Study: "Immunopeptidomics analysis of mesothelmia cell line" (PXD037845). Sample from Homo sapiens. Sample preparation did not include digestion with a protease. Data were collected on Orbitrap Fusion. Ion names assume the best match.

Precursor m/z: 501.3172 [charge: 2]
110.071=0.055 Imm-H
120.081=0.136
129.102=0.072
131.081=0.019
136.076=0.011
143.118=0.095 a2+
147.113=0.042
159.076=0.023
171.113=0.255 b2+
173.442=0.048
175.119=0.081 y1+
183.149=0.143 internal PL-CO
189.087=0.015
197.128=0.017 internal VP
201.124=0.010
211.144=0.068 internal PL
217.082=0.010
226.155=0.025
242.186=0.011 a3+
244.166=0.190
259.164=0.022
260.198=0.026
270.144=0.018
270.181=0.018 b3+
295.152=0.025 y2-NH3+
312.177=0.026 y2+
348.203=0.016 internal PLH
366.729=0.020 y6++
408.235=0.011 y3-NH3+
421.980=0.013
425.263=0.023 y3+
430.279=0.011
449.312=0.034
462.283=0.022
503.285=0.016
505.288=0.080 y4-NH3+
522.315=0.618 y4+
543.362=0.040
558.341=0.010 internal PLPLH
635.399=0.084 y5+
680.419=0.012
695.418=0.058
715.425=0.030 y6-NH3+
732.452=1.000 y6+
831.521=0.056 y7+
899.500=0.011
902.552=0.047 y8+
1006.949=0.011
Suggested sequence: VAVPLPLHR (99%)
Calculated monoisotopic mass: 1000.6182 Da
Mass error: +1.7 ppm
Source protein: Alpha-2-HS-glycoprotein (AHSG, P12763)
Taxon: Bos taurus
Observed mass: 1000.620 Da
Stretches of unproven order: none